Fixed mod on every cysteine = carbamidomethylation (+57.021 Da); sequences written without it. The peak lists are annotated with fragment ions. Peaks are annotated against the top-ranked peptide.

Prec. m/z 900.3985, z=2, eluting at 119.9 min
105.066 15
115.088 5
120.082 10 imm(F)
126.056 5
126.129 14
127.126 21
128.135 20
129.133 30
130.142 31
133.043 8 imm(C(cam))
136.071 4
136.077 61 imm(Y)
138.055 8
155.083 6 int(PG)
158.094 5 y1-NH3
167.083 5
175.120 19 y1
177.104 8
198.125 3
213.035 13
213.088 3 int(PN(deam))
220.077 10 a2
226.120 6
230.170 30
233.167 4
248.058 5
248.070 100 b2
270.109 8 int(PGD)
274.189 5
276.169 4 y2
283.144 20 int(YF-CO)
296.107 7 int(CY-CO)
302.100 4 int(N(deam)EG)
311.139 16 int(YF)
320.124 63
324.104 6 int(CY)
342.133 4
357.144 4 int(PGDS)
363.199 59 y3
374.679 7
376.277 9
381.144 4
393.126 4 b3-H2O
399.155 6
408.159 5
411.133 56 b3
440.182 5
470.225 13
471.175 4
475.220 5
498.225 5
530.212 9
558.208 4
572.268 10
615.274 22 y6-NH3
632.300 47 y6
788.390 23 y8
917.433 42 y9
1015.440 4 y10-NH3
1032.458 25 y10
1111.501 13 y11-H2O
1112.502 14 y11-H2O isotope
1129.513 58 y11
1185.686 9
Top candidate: SCYFIPN(deam)EGVPGDSTR (prob. 99%)
PTMs: deamidation on N7 | Molecular formula: C77H114N20O28S | Bond coverage: 10 of 15 | From protein: Beta-microseminoprotein (MSMB, P08118) | Protein positions: 21-36 | Protein's organism: Homo sapiens | Precursor neutral mass: 1798.782 Da | Order not fixed by the main ion series: S1-C2, F4-I5, G9-V10, P11-D13

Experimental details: Derived from Homo sapiens. Experimental condition: material: induced sputum supernatant. MS/MS fragmentation: HCD.